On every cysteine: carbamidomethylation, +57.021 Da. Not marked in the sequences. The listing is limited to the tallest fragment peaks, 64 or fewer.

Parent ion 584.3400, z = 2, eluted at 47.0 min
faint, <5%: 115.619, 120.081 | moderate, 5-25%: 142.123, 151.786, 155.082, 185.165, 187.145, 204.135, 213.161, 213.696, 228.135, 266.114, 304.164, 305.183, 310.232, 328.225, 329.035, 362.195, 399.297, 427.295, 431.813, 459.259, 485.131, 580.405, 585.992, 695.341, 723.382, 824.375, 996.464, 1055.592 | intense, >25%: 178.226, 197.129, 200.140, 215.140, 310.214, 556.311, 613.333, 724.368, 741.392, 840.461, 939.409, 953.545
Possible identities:
#1 LTLVQGPPGTGK 99%
Modifications: none
Elemental formula: C52H90N14O16
Share of listed intensity explained: 79%
Cleavages seen: 8 of 11
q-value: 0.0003
Taxon: Plasmodium berghei
Order taken from the database: L1-T2, P8-G9, G11-K12
Assignments: 204.135 y2+ | 305.183 y3+ | 459.259 y5+ | 556.311 y6+ | 613.333 y7+ | 741.392 y8+ | 840.461 y9+ | 953.545 y10+ | 215.140 b2+ | 328.225 b3+ | 427.295 b4+ | 723.382 y8-H2O+ | 724.368 y8-NH3+ | 362.195 y8-H2O++ | 197.129 b2-H2O+ | 310.214 b3-H2O+ | 187.145 a2+ | 399.297 a4+ | 155.082 GP internal | 185.165 LV-CO internal | 200.140 VQ-CO internal | 213.161 LV internal | 228.135 VQ internal

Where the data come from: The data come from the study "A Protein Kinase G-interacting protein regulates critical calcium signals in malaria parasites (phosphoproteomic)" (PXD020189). The sample comes from Plasmodium berghei ANKA. Recorded for this sample: strain: ANKA. Proteins were subjected to digestion with trypsin. Instrument | Orbitrap Fusion Lumos.